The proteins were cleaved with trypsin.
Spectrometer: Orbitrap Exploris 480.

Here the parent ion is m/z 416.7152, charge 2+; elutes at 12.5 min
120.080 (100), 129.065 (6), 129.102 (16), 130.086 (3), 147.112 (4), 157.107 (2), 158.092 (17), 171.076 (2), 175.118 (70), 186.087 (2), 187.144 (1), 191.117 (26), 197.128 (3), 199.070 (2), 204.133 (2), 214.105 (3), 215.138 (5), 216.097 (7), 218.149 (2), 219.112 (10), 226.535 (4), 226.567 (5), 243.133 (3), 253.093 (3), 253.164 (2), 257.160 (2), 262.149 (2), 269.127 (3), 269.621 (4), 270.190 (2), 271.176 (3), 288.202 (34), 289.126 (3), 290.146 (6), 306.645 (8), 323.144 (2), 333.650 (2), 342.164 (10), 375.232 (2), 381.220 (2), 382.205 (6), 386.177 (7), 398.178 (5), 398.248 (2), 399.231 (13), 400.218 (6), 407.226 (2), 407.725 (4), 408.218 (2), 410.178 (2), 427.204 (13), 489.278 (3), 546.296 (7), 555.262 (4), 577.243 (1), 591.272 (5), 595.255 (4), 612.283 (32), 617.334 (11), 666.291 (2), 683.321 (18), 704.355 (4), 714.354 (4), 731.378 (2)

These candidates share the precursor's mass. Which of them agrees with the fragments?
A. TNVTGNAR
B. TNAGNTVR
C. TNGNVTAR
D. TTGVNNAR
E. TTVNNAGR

Selected: B, TNAGNTVR.

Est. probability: 99%
Fragment annotation: 157.107 is y1-H2O; 158.092 is y1-NH3; 175.118 is y1; 199.070 is b2-NH3; 216.097 is b2; 257.160 is y2-NH3; 269.127 is b3-H2O; 375.232 is y3; 489.278 is y4; 546.296 is y5; 617.334 is y6; 714.354 is y7-NH3; 731.378 is y7